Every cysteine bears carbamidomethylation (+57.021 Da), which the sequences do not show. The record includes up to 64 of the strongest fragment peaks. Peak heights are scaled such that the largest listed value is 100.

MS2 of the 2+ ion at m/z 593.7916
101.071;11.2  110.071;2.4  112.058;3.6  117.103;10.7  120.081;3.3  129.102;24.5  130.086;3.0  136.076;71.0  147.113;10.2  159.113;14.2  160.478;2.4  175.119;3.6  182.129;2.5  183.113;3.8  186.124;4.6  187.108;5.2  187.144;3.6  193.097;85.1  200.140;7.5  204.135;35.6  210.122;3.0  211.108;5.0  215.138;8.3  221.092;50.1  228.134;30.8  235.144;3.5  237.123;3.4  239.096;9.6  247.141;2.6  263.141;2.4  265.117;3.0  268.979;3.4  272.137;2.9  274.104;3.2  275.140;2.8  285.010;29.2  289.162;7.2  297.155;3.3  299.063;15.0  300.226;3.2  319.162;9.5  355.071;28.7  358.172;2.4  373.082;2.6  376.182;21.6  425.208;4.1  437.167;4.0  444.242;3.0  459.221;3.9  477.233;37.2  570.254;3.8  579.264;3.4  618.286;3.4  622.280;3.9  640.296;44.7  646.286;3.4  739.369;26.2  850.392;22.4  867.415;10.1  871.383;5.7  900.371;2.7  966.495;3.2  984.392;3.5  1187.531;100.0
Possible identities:
1. GYVQVYTGDGK | very high
PTMs: none
Molecular formula: C53H79N13O18
Calculated monoisotopic mass: 1185.5666 Da
Error: +1.7 ppm
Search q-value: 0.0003
Neutral mass: 1185.569 Da
Order not shown by the fragments: G1-Y2
Identified fragments:
101.071;11.2(imm(Q))  110.071;2.4(n/a)  112.058;3.6(n/a)  117.103;10.7(n/a)  120.081;3.3(n/a)  129.102;24.5(y1-H2O)  130.086;3.0(y1-NH3)  136.076;71.0(imm(Y))  147.113;10.2(y1)  159.113;14.2(n/a)  160.478;2.4(n/a)  175.119;3.6(n/a)  182.129;2.5(n/a)  183.113;3.8(n/a)  186.124;4.6(y2-H2O)  187.108;5.2(y2-NH3)  187.144;3.6(n/a)  193.097;85.1(a2)  200.140;7.5(int VQ-CO)  204.135;35.6(y2)  210.122;3.0(n/a)  211.108;5.0(n/a)  215.138;8.3(n/a)  221.092;50.1(b2)  228.134;30.8(int VQ)  235.144;3.5(int YV-CO)  237.123;3.4(int YT-CO)  239.096;9.6(n/a)  247.141;2.6(n/a)  263.141;2.4(int YV)  265.117;3.0(int YT)  268.979;3.4(n/a)  272.137;2.9(n/a)  274.104;3.2(int TGD)  275.140;2.8(n/a)  285.010;29.2(n/a)  289.162;7.2(n/a)  297.155;3.3(n/a)  299.063;15.0(n/a)  300.226;3.2(n/a)  319.162;9.5(y3)  355.071;28.7(n/a)  358.172;2.4(y4-H2O)  373.082;2.6(n/a)  376.182;21.6(y4)  425.208;4.1(y8-H2O(2+))  437.167;4.0(int YTGD)  444.242;3.0(n/a)  459.221;3.9(y5-H2O)  477.233;37.2(y5)  570.254;3.8(n/a)  579.264;3.4(n/a)  618.286;3.4(n/a)  622.280;3.9(y6-H2O)  640.296;44.7(y6)  646.286;3.4(n/a)  739.369;26.2(y7)  850.392;22.4(y8-NH3)  867.415;10.1(y8)  871.383;5.7(n/a)  900.371;2.7(n/a)  966.495;3.2(y9)  984.392;3.5(n/a)  1187.531;100.0(n/a)

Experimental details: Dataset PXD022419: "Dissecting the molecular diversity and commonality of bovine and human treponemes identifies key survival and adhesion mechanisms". Sample conditions: organism: Treponema pedis; material: cell pellet. Protein cleavage by trypsin. Source instrument: Q Exactive.